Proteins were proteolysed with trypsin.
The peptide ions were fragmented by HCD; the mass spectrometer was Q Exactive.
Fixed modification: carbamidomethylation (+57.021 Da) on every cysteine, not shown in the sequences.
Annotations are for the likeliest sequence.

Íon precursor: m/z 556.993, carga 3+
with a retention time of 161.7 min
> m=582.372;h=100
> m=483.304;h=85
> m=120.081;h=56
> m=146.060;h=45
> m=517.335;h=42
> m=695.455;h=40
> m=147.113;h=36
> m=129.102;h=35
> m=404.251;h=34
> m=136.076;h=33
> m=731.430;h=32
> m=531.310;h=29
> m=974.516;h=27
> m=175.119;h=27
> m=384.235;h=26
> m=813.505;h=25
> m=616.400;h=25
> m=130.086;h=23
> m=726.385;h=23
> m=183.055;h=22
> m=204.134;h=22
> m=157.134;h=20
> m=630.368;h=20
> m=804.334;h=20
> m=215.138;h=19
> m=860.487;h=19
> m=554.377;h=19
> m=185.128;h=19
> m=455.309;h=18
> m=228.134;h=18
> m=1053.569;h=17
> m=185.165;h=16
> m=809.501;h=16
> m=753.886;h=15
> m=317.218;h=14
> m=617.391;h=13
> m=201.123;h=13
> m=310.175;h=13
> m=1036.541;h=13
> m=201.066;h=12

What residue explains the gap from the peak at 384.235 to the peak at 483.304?
Observed 99.069, residue mass 99.068, matched to valine (V).

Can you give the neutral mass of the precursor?
M = (m/z − 1.00728) × 3 = 1667.957 Da.

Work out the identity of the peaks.
147.113 y1
204.134 y2
317.218 y3
404.251 y4
517.335 y5
616.400 y6
731.430 y7
974.516 y9
384.235 b3
483.304 b4
582.372 b5
695.455 b6
809.501 b7
1053.569 b9
129.102 y1-H2O
130.086 y1-NH3
120.081 b2-NH3++
1036.541 b9-NH3
455.309 a4
554.377 a5
201.123 int. LS
228.134 int. VQ

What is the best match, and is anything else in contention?
RVQVVLNEDVLSLGK (0.99)